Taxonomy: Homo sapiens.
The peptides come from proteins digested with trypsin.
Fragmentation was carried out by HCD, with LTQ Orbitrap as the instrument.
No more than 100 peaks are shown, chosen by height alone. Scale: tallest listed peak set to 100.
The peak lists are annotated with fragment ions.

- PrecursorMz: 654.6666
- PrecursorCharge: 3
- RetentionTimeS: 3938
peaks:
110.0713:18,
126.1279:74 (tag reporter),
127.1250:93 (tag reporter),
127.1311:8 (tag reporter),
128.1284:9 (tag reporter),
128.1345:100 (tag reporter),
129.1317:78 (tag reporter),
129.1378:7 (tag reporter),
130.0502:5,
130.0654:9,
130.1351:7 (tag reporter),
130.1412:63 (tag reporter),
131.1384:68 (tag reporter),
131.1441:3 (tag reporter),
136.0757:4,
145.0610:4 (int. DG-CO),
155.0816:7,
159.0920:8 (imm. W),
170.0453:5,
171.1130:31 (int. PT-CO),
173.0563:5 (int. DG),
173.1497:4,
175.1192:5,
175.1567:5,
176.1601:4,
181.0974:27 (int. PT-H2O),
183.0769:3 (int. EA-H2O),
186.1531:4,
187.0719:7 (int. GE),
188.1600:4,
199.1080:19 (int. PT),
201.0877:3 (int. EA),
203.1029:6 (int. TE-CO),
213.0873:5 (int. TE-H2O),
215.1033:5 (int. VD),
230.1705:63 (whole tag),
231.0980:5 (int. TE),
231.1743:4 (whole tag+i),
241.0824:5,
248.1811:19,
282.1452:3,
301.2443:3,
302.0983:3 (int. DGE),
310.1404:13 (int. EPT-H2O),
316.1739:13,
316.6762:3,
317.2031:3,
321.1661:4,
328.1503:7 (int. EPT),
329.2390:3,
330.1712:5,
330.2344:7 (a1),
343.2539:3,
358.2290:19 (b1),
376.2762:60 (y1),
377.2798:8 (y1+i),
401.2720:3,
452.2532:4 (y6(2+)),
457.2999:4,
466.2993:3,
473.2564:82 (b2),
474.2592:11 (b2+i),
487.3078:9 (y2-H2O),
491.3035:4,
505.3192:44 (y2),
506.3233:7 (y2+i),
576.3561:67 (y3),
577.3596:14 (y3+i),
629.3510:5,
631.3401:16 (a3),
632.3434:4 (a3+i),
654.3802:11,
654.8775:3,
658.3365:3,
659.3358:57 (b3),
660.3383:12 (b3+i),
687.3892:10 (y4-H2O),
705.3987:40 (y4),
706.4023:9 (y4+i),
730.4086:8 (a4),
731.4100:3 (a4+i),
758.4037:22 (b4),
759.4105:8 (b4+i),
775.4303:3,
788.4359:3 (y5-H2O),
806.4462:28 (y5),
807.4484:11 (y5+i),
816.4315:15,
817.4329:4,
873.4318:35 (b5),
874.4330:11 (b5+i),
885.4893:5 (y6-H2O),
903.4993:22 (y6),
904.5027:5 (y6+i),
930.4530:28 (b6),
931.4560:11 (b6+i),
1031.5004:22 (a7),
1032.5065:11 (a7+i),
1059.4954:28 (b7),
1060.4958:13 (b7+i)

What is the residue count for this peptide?
A total of 13 residues.

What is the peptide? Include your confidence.
(tmt)-QDWVDGEPTEAEK(tmt) (very high, 99%)

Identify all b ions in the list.
b1, b2, b3, b4, b5, b6 and b7.